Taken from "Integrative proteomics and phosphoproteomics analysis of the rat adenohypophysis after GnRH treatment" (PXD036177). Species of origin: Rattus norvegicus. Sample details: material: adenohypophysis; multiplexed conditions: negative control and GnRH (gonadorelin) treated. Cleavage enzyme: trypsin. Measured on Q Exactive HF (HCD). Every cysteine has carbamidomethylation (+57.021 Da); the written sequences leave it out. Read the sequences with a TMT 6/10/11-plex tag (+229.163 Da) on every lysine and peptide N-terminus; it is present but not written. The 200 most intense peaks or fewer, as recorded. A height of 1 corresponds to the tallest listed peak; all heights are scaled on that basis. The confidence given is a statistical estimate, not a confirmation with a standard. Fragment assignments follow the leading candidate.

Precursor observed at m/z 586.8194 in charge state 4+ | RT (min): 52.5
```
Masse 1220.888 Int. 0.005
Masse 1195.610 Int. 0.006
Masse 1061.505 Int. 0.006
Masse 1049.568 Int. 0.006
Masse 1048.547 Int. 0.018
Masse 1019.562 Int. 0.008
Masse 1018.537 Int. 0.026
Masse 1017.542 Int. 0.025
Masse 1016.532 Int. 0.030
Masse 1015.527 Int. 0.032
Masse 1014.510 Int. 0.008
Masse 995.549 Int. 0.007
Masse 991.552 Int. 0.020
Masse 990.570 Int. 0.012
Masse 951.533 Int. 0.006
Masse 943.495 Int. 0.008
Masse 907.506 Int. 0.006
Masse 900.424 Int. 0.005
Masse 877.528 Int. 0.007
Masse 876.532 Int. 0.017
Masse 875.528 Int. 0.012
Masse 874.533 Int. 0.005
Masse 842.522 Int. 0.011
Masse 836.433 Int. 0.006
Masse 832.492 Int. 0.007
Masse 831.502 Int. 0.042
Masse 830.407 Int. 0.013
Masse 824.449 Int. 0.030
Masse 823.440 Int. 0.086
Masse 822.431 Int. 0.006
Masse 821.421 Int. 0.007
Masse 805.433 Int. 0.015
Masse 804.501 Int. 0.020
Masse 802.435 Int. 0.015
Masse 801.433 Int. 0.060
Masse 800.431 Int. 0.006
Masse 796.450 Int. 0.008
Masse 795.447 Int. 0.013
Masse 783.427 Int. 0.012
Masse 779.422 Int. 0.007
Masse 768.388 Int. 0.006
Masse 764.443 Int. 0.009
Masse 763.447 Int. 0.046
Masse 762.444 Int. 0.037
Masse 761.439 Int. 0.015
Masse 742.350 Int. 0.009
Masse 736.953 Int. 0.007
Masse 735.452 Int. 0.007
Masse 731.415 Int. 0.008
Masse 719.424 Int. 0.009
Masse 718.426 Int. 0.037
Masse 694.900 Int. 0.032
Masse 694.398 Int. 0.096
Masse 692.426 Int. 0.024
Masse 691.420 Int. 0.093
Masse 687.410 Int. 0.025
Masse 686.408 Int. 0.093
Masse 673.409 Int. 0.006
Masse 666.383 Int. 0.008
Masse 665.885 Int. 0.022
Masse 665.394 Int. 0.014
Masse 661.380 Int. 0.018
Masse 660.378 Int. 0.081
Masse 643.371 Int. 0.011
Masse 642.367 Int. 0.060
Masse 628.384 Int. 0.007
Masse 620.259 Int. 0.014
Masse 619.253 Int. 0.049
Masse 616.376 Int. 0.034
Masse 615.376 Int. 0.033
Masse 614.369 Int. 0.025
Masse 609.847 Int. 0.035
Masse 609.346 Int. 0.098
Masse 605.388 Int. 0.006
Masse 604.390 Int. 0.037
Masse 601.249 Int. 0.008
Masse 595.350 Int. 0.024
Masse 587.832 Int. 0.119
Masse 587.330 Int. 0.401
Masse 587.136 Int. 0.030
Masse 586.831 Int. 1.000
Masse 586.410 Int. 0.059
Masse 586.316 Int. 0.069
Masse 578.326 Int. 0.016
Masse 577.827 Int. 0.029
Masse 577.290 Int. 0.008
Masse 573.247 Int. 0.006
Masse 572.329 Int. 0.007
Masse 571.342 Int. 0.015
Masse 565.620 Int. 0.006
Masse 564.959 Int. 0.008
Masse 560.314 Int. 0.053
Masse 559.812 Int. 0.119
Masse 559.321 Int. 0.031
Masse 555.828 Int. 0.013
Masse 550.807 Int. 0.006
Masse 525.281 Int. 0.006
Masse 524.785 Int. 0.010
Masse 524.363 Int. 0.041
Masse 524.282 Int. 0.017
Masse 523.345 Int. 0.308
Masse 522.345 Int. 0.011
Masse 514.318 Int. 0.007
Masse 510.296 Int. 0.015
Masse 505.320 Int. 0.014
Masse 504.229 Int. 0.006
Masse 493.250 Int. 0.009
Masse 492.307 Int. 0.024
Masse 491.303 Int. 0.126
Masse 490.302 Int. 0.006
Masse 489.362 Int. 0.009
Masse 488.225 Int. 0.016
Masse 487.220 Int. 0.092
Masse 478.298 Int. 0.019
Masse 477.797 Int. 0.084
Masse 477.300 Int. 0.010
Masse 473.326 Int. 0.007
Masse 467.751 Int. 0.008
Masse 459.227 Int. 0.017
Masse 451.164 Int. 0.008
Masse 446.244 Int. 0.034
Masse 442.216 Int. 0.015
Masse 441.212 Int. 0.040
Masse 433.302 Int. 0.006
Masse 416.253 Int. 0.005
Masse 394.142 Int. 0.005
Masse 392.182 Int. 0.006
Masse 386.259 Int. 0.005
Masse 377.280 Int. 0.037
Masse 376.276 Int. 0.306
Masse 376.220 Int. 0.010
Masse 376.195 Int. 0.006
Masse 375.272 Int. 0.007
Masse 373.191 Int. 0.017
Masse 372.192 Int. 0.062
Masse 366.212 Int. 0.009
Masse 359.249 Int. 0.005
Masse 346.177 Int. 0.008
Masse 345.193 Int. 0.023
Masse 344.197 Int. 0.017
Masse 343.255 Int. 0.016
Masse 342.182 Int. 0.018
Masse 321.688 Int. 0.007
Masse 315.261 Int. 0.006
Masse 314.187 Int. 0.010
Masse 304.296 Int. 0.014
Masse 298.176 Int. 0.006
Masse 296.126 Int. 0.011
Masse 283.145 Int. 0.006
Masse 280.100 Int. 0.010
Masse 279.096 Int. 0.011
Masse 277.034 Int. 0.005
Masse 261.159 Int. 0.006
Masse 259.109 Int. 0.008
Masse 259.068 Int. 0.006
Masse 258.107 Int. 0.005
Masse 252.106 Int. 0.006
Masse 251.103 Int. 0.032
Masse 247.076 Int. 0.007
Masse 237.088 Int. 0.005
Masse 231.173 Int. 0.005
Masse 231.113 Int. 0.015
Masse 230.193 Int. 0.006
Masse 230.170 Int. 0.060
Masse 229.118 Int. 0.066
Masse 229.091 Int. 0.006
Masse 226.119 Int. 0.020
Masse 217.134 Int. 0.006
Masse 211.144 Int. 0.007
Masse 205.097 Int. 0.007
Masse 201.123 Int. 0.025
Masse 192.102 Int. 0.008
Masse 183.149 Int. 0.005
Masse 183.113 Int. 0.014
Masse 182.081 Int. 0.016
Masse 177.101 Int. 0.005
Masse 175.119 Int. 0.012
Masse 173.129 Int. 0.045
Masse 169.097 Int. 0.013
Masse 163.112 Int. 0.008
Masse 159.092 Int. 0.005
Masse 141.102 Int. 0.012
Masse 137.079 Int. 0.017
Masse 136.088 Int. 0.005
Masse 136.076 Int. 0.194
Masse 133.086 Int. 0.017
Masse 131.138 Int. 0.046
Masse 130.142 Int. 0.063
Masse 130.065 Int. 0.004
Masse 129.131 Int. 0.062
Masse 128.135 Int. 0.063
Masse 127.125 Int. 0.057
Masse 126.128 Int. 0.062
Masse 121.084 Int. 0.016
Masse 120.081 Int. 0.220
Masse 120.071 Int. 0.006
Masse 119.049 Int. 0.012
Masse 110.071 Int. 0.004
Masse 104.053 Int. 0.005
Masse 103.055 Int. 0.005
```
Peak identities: 376.276 -> y(1); 491.303 -> y(2); 604.390 -> y(3); 691.420 -> y(4); 804.501 -> y(5); 446.244 -> b(2); 559.321 -> b(3); 660.378 -> b(4); 823.440 -> b(5); 1048.547 -> b(8); 1195.610 -> b(9); 359.249 -> y(1)-NH3; 673.409 -> y(4)-H2O; 642.367 -> b(4)-H2O; 805.433 -> b(5)-H2O; 795.447 -> a(5); 226.119 -> internal PAG; 394.142 -> internal FMD; 451.164 -> internal GFMD; 459.227 -> internal MDVI; 504.229 -> internal PAGFM; 619.253 -> internal PAGFMD; 104.053 -> Imm-M; 120.081 -> Imm-F; 136.076 -> Imm-Y; 230.170 -> whole tag; 126.128 -> reporter; 127.125 -> reporter; 128.135 -> reporter; 129.131 -> reporter; 130.142 -> reporter; 131.138 -> reporter; 121.084 -> Imm-F isotope; 137.079 -> Imm-Y isotope; 231.173 -> whole tag isotope; 377.280 -> y(1) isotope; 492.307 -> y(2) isotope; 620.259 -> internal PAGFMD isotope; 643.371 -> b(4)-H2O isotope; 661.380 -> b(4) isotope; 692.426 -> y(4) isotope; 796.450 -> a(5) isotope; 824.449 -> b(5) isotope
Top hit: TDITYPAGFMDVISIDK
Confidence in the match: confident, 99%
Mods: only the fixed ones; Elemental formula: C101[13C]8H172N20[15N]2O32S; Error: +2.0 ppm; Intensity explained: 31%; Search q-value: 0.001; Source protein: Small ribosomal subunit protein eS4 (Rps4x, P62703); Location: 78-94; Observed mass: 2343.248 Da; Order not shown by the fragments: T1-D2, P6-G8, M10-V12